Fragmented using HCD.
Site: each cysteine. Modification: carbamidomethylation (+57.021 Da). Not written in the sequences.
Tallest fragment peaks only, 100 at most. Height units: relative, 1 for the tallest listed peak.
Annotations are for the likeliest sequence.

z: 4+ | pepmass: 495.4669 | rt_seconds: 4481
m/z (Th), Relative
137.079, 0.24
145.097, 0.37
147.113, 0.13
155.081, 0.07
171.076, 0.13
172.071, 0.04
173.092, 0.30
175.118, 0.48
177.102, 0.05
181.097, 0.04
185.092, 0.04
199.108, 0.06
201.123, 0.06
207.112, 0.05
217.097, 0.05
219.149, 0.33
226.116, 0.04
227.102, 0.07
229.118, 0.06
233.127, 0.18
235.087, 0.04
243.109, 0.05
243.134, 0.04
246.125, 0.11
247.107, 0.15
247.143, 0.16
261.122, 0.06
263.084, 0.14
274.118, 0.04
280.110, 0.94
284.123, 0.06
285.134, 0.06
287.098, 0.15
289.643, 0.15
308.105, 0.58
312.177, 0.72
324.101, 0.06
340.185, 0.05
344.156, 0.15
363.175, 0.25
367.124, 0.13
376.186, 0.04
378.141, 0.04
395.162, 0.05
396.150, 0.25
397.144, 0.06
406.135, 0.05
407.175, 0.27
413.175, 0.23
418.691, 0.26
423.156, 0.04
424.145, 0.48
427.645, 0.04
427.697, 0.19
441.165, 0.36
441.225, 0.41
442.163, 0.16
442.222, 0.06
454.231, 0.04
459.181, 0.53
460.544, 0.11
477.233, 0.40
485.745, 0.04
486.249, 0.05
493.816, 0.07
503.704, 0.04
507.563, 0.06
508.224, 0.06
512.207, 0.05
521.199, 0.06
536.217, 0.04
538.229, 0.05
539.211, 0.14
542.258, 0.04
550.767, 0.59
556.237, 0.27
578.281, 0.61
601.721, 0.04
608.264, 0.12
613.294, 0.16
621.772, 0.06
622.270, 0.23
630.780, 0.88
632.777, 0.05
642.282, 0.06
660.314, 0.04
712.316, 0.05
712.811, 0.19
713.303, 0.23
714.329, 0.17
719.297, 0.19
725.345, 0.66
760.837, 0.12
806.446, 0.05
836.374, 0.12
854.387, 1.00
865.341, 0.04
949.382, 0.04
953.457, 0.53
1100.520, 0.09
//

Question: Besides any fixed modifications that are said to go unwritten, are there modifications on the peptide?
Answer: No, there is none to report.

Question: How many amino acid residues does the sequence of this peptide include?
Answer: A total of 16 residues.

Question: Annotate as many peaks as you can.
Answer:
175.118	y1
312.177	y2
441.225	y3
578.281	y4
289.643	y4 2+
725.345	y5
363.175	y5 2+
854.387	y6
427.697	y6 2+
953.457	y7
477.233	y7 2+
1100.520	y8
550.767	y8 2+
630.780	y9 2+
712.316	y10 2+
760.837	y11 2+
507.563	y11 3+
173.092	b2
344.156	b4
459.181	b5
556.237	b6
719.297	b7
836.374	y6-H2O
418.691	y6-H2O 2+
542.258	y8-NH3 2+
621.772	y9-H2O 2+
622.270	y9-NH3 2+
155.081	b2-H2O
441.165	b5-H2O
442.163	b5-NH3
538.229	b6-H2O
539.211	b6-NH3
145.097	a2
172.071	internal-GN
201.123	internal-VE-CO
219.149	internal-FV-CO
229.118	internal-VE
233.127	internal-PY-CO
243.109	internal-AGN
247.143	internal-FV
261.122	internal-PY
280.110	internal-CF-CO
285.134	internal-FH
287.098	internal-GND
308.105	internal-CF
324.101	internal-YC
376.186	internal-FVE
407.175	internal-CFV
536.217	internal-CFVE

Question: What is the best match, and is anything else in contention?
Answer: TAGNDPYCFVEFHEHR
Posterior probability: 99%
Close rivals: none close